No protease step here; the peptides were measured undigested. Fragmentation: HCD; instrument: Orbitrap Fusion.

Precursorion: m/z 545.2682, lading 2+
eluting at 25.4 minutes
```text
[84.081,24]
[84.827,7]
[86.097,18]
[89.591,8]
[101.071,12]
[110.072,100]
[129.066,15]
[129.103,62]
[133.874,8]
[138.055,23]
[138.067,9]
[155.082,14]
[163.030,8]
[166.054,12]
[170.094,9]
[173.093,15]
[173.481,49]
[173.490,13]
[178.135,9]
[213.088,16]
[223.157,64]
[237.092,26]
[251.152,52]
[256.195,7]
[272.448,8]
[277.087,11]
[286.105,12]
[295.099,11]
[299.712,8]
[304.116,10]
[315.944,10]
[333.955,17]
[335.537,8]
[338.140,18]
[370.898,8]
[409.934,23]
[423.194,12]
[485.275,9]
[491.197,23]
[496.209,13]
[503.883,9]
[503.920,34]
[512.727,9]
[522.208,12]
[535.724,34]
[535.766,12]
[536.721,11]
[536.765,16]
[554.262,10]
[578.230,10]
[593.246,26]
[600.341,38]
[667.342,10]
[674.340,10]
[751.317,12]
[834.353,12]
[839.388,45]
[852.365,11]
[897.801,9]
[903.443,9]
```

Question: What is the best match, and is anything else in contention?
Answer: HLSSELKEM[Oxidation]
Certainty: very strong, 98%

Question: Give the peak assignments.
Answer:
imm(K-NH3): 84.081
imm(L/I): 86.097
imm(H): 110.072
y1+: 166.054
a2+: 223.157
b2+: 251.152
y2-H2O+: 277.087
int SSE-H2O: 286.105
y2+: 295.099
int SSE: 304.116
y3+: 423.194
b5+: 554.262
b6+: 667.342
y7+: 839.388